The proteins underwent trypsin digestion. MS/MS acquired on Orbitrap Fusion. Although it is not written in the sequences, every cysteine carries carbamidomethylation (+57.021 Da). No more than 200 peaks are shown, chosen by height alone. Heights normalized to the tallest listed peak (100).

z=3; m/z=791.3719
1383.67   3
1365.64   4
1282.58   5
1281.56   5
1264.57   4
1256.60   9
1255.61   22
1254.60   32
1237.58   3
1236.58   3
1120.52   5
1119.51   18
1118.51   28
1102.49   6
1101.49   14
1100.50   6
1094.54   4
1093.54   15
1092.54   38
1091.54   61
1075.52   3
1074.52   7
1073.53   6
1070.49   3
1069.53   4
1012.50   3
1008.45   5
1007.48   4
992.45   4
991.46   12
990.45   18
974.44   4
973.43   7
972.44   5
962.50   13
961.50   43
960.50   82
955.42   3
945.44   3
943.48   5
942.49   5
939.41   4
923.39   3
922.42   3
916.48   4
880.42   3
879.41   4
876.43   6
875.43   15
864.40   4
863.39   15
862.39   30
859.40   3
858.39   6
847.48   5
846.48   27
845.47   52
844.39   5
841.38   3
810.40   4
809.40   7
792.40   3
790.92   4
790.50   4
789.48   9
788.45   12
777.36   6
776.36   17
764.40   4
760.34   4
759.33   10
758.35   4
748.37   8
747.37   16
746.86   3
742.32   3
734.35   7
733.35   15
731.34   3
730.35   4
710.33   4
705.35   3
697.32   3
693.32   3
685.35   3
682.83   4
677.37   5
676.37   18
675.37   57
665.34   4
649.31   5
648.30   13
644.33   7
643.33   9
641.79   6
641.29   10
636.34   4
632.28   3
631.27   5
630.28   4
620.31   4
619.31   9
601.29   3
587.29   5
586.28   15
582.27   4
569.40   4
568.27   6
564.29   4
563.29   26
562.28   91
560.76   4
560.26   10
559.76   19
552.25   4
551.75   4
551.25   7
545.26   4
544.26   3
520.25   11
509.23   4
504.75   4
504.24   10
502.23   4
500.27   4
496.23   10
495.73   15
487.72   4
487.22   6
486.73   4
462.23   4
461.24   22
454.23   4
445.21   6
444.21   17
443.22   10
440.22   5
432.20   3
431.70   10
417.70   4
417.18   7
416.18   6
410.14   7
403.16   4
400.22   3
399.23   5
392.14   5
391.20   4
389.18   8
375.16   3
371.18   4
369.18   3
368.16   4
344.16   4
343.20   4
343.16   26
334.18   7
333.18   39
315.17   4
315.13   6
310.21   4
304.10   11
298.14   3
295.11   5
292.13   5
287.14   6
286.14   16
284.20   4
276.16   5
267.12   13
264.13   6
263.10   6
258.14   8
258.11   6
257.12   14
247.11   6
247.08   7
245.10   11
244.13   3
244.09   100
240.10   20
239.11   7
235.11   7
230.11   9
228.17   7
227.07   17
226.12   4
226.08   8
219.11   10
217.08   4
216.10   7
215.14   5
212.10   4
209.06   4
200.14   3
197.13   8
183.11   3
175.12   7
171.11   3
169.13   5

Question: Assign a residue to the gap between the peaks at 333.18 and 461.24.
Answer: That is a gap of 128.06, so it matches glutamine (Q) (residue mass 128.06).

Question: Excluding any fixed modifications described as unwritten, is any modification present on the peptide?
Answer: No modification to report.

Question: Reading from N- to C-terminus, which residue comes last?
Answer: Residue: lysine (K).

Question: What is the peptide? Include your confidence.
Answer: DQVKDFEQQYMDGLITQGEK, almost certain, 99%

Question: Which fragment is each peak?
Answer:
- 171.11: int(GL)
- 197.13: int(IT-H2O)
- 212.10: int(TQ-H2O)
- 215.14: int(IT)
- 216.10: a2
- 226.08: b2-H2O
- 227.07: b2-NH3
- 228.17: int(VK)
- 230.11: int(TQ)
- 235.11: int(DF-CO)
- 240.10: int(EQ-H2O)
- 244.09: b2
- 244.13: int(KD)
- 245.10: b2 isotope
- 247.08: int(MD)
- 257.12: int(QQ)
- 258.11: int(EQ)
- 258.14: y2-H2O
- 263.10: int(DF)
- 264.13: int(QY-CO)
- 267.12: int(YM-CO)
- 276.16: y2
- 284.20: int(GLI)
- 286.14: int(DGL)
- 287.14: int(TQG)
- 292.13: int(QY)
- 295.11: int(YM)
- 304.10: int(MDG)
- 315.13: int(QGE)
- 315.17: a3
- 333.18: y3
- 334.18: y3 isotope
- 343.16: b3
- 343.20: int(VKD)
- 344.16: b3 isotope
- 391.20: int(KDF)
- 392.14: int(DFE)
- 399.23: int(DGLI)
- 410.14: int(YMD)
- 416.18: int(TQGE)
- 431.70: b7++
- 432.20: b7++ isotope
- 443.22: y4-H2O
- 444.21: y4-NH3
- 445.21: y4-NH3 isotope
- 454.23: b4-NH3
- 461.24: y4
- 462.23: y4 isotope
- 486.73: b8-H2O++
- 487.22: b8-NH3++
- 487.72: b8-NH3++ isotope
- 495.73: b8++
- 496.23: b8++ isotope
- 545.26: y5-NH3
- 551.25: b9-NH3++
- 551.75: b9-NH3++ isotope
- 552.25: b9-NH3++ 2nd isotope
- 559.76: b9++
- 560.26: b9++ isotope
- 560.76: b9++ 2nd isotope
- 562.28: y5
- 563.29: y5 isotope
- 564.29: y5 2nd isotope
- 568.27: b5-H2O
- 586.28: b5
- 587.29: b5 isotope
- 641.29: b10++
- 641.79: b10++ isotope
- 675.37: y6
- 676.37: y6 isotope
- 677.37: y6 2nd isotope
- 682.83: y12-H2O++
- 705.35: a6
- 733.35: b6
- 734.35: b6 isotope
- 746.86: y13-H2O++
- 788.45: y7
- 844.39: b7-H2O
- 845.47: y8
- 846.48: y8 isotope
- 847.48: y8 2nd isotope
- 862.39: b7
- 863.39: b7 isotope
- 942.49: y9-H2O
- 943.48: y9-H2O isotope
- 960.50: y9
- 961.50: y9 isotope
- 962.50: y9 2nd isotope
- 972.44: b8-H2O
- 973.43: b8-NH3
- 974.44: b8-NH3 isotope
- 990.45: b8
- 991.46: b8 isotope
- 992.45: b8 2nd isotope
- 1073.53: y10-H2O
- 1074.52: y10-H2O isotope
- 1075.52: y10-H2O 2nd isotope
- 1091.54: y10
- 1092.54: y10 isotope
- 1093.54: y10 2nd isotope
- 1094.54: y10 3rd isotope
- 1100.50: b9-H2O
- 1101.49: b9-NH3
- 1102.49: b9-NH3 isotope
- 1118.51: b9
- 1119.51: b9 isotope
- 1120.52: b9 2nd isotope
- 1236.58: y11-H2O
- 1237.58: y11-NH3
- 1254.60: y11
- 1255.61: y11 isotope
- 1256.60: y11 2nd isotope
- 1365.64: y12-NH3

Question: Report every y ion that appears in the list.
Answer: y2, y3, y4, y5, y6, y7, y8, y9, y10 and y11.

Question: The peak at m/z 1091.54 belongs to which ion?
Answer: What appears at m/z 1091.54 is y10, namely the last 10 residues (MDGLITQGEK), charge 1+.

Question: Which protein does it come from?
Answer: DNA-directed RNA polymerase subunit beta' (rpoC, Q5LMQ6, Ruegeria pomeroyi), residues 660 to 679.